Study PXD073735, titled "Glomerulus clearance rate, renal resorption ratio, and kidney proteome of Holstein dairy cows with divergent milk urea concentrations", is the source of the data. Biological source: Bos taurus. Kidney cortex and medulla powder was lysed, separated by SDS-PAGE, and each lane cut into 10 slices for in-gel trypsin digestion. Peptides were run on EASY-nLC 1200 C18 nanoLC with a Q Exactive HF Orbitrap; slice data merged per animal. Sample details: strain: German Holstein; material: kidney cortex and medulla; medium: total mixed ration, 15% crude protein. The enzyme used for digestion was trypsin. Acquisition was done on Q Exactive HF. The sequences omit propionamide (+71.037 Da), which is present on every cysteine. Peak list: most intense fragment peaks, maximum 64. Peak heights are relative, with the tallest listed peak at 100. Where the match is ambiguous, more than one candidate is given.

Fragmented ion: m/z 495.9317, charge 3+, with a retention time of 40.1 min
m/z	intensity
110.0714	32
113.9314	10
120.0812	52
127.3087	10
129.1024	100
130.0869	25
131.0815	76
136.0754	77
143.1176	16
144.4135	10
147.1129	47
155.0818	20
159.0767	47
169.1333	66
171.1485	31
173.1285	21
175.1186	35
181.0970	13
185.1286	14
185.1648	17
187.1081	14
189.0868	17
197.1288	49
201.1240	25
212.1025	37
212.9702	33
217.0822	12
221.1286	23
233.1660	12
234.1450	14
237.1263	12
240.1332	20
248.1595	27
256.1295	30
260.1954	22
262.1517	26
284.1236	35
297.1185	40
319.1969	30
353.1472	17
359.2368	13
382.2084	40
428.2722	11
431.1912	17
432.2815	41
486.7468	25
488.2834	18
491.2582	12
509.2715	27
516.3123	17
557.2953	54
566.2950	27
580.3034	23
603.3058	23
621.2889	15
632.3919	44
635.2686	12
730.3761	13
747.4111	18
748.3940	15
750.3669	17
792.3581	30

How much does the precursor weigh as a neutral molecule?
1484.773 Da, i.e. (m/z − 1.00728) × 3.

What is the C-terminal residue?
Lysine [K].

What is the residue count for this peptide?
A total of 15 residues.

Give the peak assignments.
147.11 (y1), 248.16 (y2), 319.20 (y3), 432.28 (y4), 632.39 (y6), 566.30 (y11++), 159.08 (b2), 256.13 (b3), 509.27 (b6), 129.10 (y1-H2O), 130.09 (y1-NH3), 557.30 (y11-H2O++), 491.26 (b6-H2O), 131.08 (a2), 284.12 (PGE internal)

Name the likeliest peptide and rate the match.
SAPVPGESETVIATK (99%)

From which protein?
General vesicular transport factor p115 (USO1, P41541), residues 827 to 841.

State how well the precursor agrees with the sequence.
The calculated m/z equals 495.9314; accordingly, the error equals +0.7 ppm.